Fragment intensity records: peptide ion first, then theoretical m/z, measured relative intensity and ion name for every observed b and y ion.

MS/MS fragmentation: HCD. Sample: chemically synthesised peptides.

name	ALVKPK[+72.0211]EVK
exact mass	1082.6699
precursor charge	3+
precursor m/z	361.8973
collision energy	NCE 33
147.113 22.63 = y1
185.128 10.00 = b2
246.181 14.00 = y2
336.700 10.91 = y5²⁺
375.224 9.86 = y3
400.747 10.91 = y6²⁺
506.824 0.85 = y8²⁺
575.340 17.22 = y4
672.393 100.00 = y5
800.488 10.80 = y6
899.556 1.04 = y7

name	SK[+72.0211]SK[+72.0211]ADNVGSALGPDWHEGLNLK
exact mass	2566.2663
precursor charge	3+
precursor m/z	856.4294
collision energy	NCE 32
147.113 17.75 = y1
244.166 100.00 = y4²⁺
260.197 8.08 = y2
288.155 45.29 = b2
374.240 12.15 = y3
375.187 14.84 = b3
405.727 4.54 = y7²⁺
487.324 3.05 = y4
487.743 5.32 = b8²⁺
498.767 5.35 = y8²⁺
516.254 8.72 = b9²⁺
559.770 2.08 = b10²⁺
575.304 4.01 = b4
604.807 8.62 = y10²⁺
633.317 13.92 = y11²⁺
646.341 3.38 = b5
673.388 10.85 = y6
689.859 5.78 = y12²⁺
725.378 11.93 = y13²⁺
761.368 4.86 = b6
768.894 2.39 = y14²⁺
797.405 11.77 = y15²⁺
810.447 8.94 = y7
846.939 5.85 = y16²⁺
875.411 2.96 = b7
879.421 3.15 = b16²⁺
903.960 1.16 = y17²⁺
961.474 9.55 = y18²⁺
996.526 16.42 = y8
996.992 5.92 = y19²⁺
1012.471 2.55 = b18²⁺
1031.500 0.96 = b9
1140.566 8.06 = y21²⁺
1154.546 4.78 = b21²⁺
1208.606 19.03 = y10
1240.624 0.58 = y22²⁺
1265.627 38.84 = y11
1302.654 1.23 = b12
1359.675 1.17 = b13
1378.711 12.10 = y12
1449.749 2.00 = y13
1456.728 1.90 = b14
1536.781 1.44 = y14
1593.802 4.07 = y15

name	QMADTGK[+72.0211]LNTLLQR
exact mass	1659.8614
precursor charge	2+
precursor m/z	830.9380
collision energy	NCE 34
175.119 52.10 = y1
260.106 27.44 = b2
303.178 33.13 = y2
331.143 17.92 = b3
416.262 38.09 = y3
429.264 3.56 = y7²⁺
446.170 3.23 = b4
529.346 21.41 = y4
604.240 6.65 = b6
630.393 26.76 = y5
744.436 76.51 = y6
857.520 100.00 = y7
1057.636 31.47 = y8
1114.658 88.18 = y9
1215.706 66.60 = y10
1330.733 41.58 = y11
1401.770 80.57 = y12
1532.810 7.76 = y13

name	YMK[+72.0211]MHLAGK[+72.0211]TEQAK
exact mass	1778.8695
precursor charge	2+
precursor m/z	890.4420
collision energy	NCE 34
147.113 41.02 = y1
218.150 42.41 = y2
346.208 26.00 = y3
495.227 100.00 = b3
576.299 16.10 = y5
743.390 14.22 = y12²⁺
763.327 35.89 = b5
776.415 14.99 = y6
833.436 47.09 = y7
876.411 35.62 = b6
904.473 78.22 = y8
947.448 35.57 = b7
1017.557 60.84 = y9
1154.616 42.43 = y10
1285.657 46.48 = y11

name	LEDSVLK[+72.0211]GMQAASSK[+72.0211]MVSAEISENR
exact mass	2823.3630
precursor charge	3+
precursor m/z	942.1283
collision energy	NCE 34
175.119 43.75 = y1
243.134 14.62 = b2
289.162 23.61 = y2
505.237 24.19 = y4
544.261 16.36 = b5
618.321 27.22 = y5
747.363 20.73 = y6
818.400 35.47 = y7
905.432 100.00 = y8
1004.501 46.75 = y9
1135.541 28.93 = y10

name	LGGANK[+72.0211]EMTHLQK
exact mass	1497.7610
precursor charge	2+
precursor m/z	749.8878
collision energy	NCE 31
147.113 81.05 = y1
171.113 35.89 = b2
228.134 96.00 = b3
275.171 60.30 = y2
299.171 42.97 = b4
379.205 5.52 = y6²⁺
388.255 54.00 = y3
413.214 32.89 = b5
525.314 51.42 = y4
543.784 9.22 = y8²⁺
556.264 6.41 = b10²⁺
600.806 53.32 = y9²⁺
612.806 8.92 = b11²⁺
626.362 82.71 = y5
664.835 17.48 = y11²⁺
693.346 47.19 = y12²⁺
742.373 11.75 = b7
757.403 92.38 = y6
886.445 100.00 = y7
974.461 1.06 = b9
1086.561 45.95 = y8
1111.520 30.27 = b10
1200.604 46.09 = y9
1224.604 22.79 = b11
1328.663 9.81 = y11
1352.663 16.17 = b12
1385.684 18.46 = y12

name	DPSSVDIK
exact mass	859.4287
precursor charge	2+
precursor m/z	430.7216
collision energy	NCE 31
147.113 91.11 = y1
213.087 41.85 = b2
260.197 100.00 = y2
300.119 15.26 = b3
324.682 0.87 = y6²⁺
373.208 38.18 = y7²⁺
375.224 21.51 = y3
474.292 13.13 = y4
486.219 17.48 = b5
561.324 36.94 = y5
601.246 12.05 = b6
648.356 76.12 = y6
745.409 4.22 = y7

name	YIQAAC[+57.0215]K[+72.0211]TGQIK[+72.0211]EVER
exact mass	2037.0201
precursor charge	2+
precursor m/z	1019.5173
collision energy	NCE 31
175.119 100.00 = y1
277.155 42.50 = b2
304.162 24.69 = y2
403.230 82.28 = y3
405.213 55.62 = b3
476.250 39.58 = b4
532.273 51.95 = y4
547.287 14.95 = b5
707.318 1.19 = b6
732.389 83.20 = y5
845.473 21.98 = y6
907.434 7.17 = b7
1008.482 6.59 = b8
1030.553 50.83 = y8
1065.503 6.37 = b9
1131.600 79.69 = y9
1331.717 76.66 = y10

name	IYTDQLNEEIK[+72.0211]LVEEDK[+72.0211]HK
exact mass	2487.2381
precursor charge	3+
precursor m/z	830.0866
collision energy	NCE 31
147.113 30.10 = y1
277.155 83.69 = b2
284.172 24.48 = y2
364.682 0.80 = y5²⁺
378.202 9.23 = b3
478.738 7.89 = y7²⁺
484.288 36.33 = y3
493.229 6.04 = b4
535.280 15.12 = y8²⁺
599.315 37.74 = y4
621.288 11.12 = b5
635.338 16.37 = y9²⁺
691.880 5.63 = y10²⁺
710.354 11.55 = b11²⁺
728.357 34.25 = y5
734.372 2.59 = b6
756.401 3.08 = y11²⁺
820.923 23.73 = y12²⁺
848.415 1.93 = b7
857.400 88.23 = y6
877.944 18.65 = y13²⁺
934.486 19.04 = y14²⁺
945.473 1.02 = b15²⁺
956.468 100.00 = y7
977.457 2.89 = b8
998.515 6.70 = y15²⁺
1056.029 4.81 = y16²⁺
1069.552 77.39 = y8
1106.553 29.91 = y17²⁺
1171.573 0.83 = b18²⁺
1188.084 2.82 = y18²⁺
1219.584 7.89 = b10
1269.668 59.81 = y9
1382.753 13.39 = y10
1511.795 9.30 = y11
1532.784 0.37 = b12
1640.838 8.14 = y12
1754.881 4.57 = y13

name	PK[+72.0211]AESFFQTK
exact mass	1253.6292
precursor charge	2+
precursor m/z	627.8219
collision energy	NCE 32
147.113 69.68 = y1
248.160 30.98 = y2
298.176 81.59 = b2
369.213 28.88 = b3
376.219 15.21 = y3
440.216 6.22 = b7²⁺
498.256 26.44 = b4
523.287 26.00 = y4
579.295 13.99 = y9²⁺
585.288 20.15 = b5
670.356 15.65 = y5
732.356 19.76 = b6
757.388 18.33 = y6
879.425 17.55 = b7
886.430 24.67 = y7
957.468 100.00 = y8
1007.483 8.25 = b8
1108.531 2.47 = b9
1157.584 34.91 = y9

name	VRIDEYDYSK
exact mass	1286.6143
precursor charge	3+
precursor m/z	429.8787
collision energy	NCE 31
128.592 1.11 = b2²⁺
147.113 90.72 = y1
199.108 3.79 = y3²⁺
234.145 52.49 = y2
242.648 7.70 = b4²⁺
256.177 24.45 = b2
256.621 4.21 = y4²⁺
307.169 6.77 = b5²⁺
338.153 6.81 = y5²⁺
369.261 7.89 = b3
397.208 40.11 = y3
484.288 59.38 = b4
512.235 91.85 = y4
594.780 1.49 = y9²⁺
613.330 100.00 = b5
675.298 27.61 = y5
776.394 9.01 = b6
804.341 4.25 = y6
891.421 4.71 = b7
919.368 0.66 = y7

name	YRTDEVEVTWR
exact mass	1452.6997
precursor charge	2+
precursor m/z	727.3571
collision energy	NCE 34
175.119 100.00 = y1
320.172 22.79 = b2
361.198 11.97 = y2
421.219 11.72 = b3
462.246 20.67 = y3
536.246 58.74 = b4
561.314 39.16 = y4
665.289 23.14 = b5
690.357 21.03 = y5
764.357 11.66 = b6
789.425 27.69 = y6
893.400 29.64 = b7
918.468 58.45 = y7
992.468 27.54 = b8
1033.495 11.90 = y8
1093.516 26.44 = b9
1134.543 73.10 = y9
1279.595 11.91 = b10